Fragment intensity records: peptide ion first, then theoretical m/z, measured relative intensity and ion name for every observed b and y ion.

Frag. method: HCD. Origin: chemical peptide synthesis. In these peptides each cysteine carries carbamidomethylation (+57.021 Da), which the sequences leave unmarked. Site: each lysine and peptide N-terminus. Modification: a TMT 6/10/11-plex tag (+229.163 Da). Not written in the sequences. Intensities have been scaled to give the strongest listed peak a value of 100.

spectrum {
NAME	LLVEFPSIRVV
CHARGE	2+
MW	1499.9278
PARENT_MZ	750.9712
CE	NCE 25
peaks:
217.155 4 y2+
343.254 92 b1+
373.256 6 y3+
456.338 62 b2+
555.407 51 b3+
573.372 4 y5+
642.898 85 b9++
670.425 40 y6+
684.449 100 b4+
692.432 69 b10++
817.493 81 y7+
831.518 39 b5+
946.536 25 y8+
1045.604 27 y9+
1158.688 39 y10+
}

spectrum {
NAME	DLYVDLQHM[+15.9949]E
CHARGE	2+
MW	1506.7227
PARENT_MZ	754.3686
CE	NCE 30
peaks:
148.060 1 y1+
295.096 47 y2+
345.197 31 b1+
432.155 89 y3+
458.281 24 b2+
560.213 5 y4+
607.324 79 b8++
621.345 38 b3+
673.297 11 y5+
680.842 29 b9++
720.413 28 b4+
788.324 3 y6+
835.440 100 b5+
948.524 35 b6+
1076.583 75 b7+
1213.641 4 b8+
}

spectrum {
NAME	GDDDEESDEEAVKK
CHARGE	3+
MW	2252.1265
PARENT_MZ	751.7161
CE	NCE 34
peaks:
287.192 6 b1+
367.270 17 y2++
376.276 39 y1+
402.219 28 b2+
416.805 17 y3++
452.323 61 y4++
516.845 34 y5++
517.246 43 b3+
581.366 100 y6++
632.273 41 b4+
638.879 8 y7++
682.395 24 y8++
733.534 19 y2+
746.917 13 y9++
761.315 16 b5+
811.438 28 y10++
832.602 8 y3+
868.951 22 y11++
890.358 12 b6+
903.639 6 y4+
926.465 11 y12++
939.436 12 b13++
977.390 3 b7+
983.978 3 y13++
1032.682 3 y5+
1092.417 23 b8+
1161.724 2 y6+
1221.459 5 b9+
1350.502 4 b10+
1421.539 1 b11+
}

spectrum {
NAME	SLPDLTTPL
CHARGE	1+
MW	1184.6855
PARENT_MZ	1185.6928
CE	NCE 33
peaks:
229.155 9 y2+
317.202 39 b1+
330.202 3 y3+
430.286 78 b2+
527.339 2 b3+
642.366 100 b4+
755.450 34 b5+
756.414 5 y7+
856.498 52 b6+
869.498 4 y8+
957.545 44 b7+
1054.598 2 b8+
}

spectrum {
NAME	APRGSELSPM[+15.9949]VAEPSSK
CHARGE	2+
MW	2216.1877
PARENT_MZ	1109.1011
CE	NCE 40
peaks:
301.207 22 b1+
376.276 33 y1+
398.260 1 b2+
463.308 25 y2+
550.340 6 y3+
554.361 6 b3+
562.817 1 b9++
611.383 2 b4+
636.334 4 b10++
647.393 100 y4+
698.415 3 b5+
776.435 12 y5+
827.457 21 b6+
832.424 3 y14++
847.472 13 y6+
940.541 6 b7+
946.541 6 y7+
1027.573 8 b8+
1190.629 4 y9+
}

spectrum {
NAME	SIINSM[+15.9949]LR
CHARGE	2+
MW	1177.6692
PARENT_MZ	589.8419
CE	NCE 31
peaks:
175.119 100 y1+
317.202 50 b1+
430.286 50 b2+
543.370 50 b3+
657.413 50 b4+
744.445 50 b5+
891.481 50 b6+
}